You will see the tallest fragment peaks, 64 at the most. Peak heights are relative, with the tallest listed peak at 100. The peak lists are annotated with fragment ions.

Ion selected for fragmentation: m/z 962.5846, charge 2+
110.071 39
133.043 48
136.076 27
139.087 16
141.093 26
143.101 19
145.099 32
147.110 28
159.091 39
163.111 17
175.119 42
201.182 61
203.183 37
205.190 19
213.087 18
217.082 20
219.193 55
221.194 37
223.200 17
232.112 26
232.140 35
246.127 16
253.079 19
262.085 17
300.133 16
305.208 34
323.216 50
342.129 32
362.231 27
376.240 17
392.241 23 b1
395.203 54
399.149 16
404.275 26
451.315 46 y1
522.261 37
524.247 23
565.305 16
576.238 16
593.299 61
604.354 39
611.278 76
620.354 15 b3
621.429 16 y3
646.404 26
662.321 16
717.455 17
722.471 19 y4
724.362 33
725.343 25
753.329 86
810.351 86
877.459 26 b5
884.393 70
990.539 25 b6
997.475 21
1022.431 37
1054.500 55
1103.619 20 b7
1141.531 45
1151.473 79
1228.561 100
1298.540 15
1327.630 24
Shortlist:
1. (itraq8)-SVEQEILVTGIK(itraq8)	90%
Modified residues: an iTRAQ 8-plex tag on the N-terminus and an iTRAQ 8-plex tag on K12; Monoisotopic mass: 1923.1502 Da; Matched intensity: 9%; Backbone bonds with an ion: 8 of 11; Precursor neutral mass: 1923.155 Da; Termini: one end was not made by the enzyme; Stretches of unproven order: V2-E3, Q4-E5, G10-I11

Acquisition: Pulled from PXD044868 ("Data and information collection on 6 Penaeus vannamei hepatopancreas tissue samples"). The sample was obtained from Penaeus vannamei. The proteins were cleaved with trypsin. The mass spectrometer was Q Exactive HF.